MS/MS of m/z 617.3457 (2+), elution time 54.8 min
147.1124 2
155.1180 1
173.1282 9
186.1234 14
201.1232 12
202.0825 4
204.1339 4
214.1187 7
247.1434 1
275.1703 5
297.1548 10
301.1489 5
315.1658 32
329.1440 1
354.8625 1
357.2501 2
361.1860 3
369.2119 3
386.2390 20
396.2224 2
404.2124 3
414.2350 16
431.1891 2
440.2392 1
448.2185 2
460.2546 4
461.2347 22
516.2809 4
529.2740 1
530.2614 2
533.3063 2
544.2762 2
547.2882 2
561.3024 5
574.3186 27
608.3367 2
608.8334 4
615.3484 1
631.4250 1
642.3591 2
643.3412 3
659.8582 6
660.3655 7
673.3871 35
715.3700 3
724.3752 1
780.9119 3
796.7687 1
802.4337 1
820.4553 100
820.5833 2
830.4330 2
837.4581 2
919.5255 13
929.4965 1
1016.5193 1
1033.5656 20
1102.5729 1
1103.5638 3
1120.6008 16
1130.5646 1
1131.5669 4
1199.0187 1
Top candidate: LSNVFVIGEAGK
Estimated probability: 99%
Other possibilities: none close
Modified residues: none
Calculated monoisotopic mass: 1232.6765 Da
From protein: Small ribosomal subunit protein eS4B (rps402, Q9USW5)
Protein positions: 222-233
Protein's organism: Schizosaccharomyces pombe
Precursor neutral mass: 1232.677 Da
Peak annotations:
147.11  y1
204.13  y2
275.17  y3
404.21  y4
461.23  y5
574.32  y6
673.39  y7
820.46  y8
919.53  y9
1033.57  y10
1120.60  y11
201.12  b2
315.17  b3
414.24  b4
561.30  b5
660.37  b6
186.12  y2-18
1103.56  y11-17
297.15  b3-18
396.22  b4-18
544.28  b5-17
642.36  b6-18
643.34  b6-17
173.13  a2
386.24  a4
533.31  a5
608.34  precursor-18^2
608.83  precursor-17^2
202.08  SN internal
214.12  NV internal
247.14  VF internal
301.15  SNV internal
361.19  NVF internal
448.22  SNVF internal
460.25  NVFV internal

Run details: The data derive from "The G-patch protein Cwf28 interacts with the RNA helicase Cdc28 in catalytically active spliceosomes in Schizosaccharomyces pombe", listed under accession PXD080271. Sample from Schizosaccharomyces pombe. Sample details: strain: h- cwf28-TAP::KanMX4; genotype: Cwf28 C-terminally TAP-tagged; material: tandem affinity purification eluate from cells; treatment: bait: Cwf28-TAP; medium: YE + 5S, 32 °C; extract: tandem affinity purification, tryptic digest. Protease used: trypsin. Spectra were recorded on LTQ Orbitrap Elite using HCD fragmentation.